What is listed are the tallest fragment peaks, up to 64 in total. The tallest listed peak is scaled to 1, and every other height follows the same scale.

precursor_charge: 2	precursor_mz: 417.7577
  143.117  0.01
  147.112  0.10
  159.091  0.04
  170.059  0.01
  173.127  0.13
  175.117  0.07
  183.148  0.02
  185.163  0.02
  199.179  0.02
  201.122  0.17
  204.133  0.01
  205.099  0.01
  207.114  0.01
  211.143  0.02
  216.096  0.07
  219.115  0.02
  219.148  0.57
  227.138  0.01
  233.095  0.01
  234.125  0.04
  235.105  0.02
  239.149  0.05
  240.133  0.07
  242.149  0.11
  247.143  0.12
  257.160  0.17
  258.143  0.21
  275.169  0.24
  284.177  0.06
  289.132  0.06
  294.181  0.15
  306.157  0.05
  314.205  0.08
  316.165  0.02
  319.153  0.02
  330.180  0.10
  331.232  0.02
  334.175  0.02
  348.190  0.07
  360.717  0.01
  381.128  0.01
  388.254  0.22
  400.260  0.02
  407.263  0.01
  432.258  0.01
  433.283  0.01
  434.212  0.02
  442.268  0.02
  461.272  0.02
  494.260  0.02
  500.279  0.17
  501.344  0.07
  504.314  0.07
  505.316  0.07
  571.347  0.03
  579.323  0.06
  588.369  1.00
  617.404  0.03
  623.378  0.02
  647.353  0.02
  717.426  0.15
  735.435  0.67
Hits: {"VFSLLQK": "99%"}
Modified residues: none
Elemental formula: C40H67N9O10
Monoisotopic mass: 833.5011 Da
From protein: HEAT repeat-containing protein 1 (HEATR1, Q9H583)
Species: Homo sapiens
Neutral mass: 833.501 Da
Residues whose order the peaks leave open: none
Ions assigned:
y1 147.112
y2 275.169
y3 388.254
y4 501.344
y5 588.369
y6 735.435
b2 247.143
b3 334.175
y2-H2O 257.160
y2-NH3 258.143
y5-NH3 571.347
y6-H2O 717.426
b3-H2O 316.165
a2 219.148
internal SL-CO 173.127
internal SL 201.122
internal FS-CO 207.114
internal FS 235.105
internal LQ 242.149
internal SLL 314.205
internal FSL-H2O 330.180
internal FSL 348.190
internal FSLL 461.272

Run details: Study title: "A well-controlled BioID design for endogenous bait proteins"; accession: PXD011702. The specimen is from Homo sapiens. The study develops a BioID proximity-labelling design for endogenous p53 in which a T2A-BirA* module is knocked into the TP53 locus and a base editor converts T2A cleavage into a p53-BirA* fusion, giving isogenic control and bait populations. Endogenous-design samples are compared with forced overexpression of p53-BirA* and parental controls by label-free quantification after doxorubicin treatment, in biological triplicate. Sample details: strain: HCT116; material: cells; treatment: doxorubicin and biotin; dose: doxorubicin 1 µM; biotin 50 µM; time: 24 h; medium: McCoy's 5A with dialyzed FBS; extract: streptavidin enrichment of biotinylated proteins. Proteolysis was carried out with trypsin. What were the spectra measured on? Q Exactive. The software merged each recognised isotope cluster into one peak at charge 1.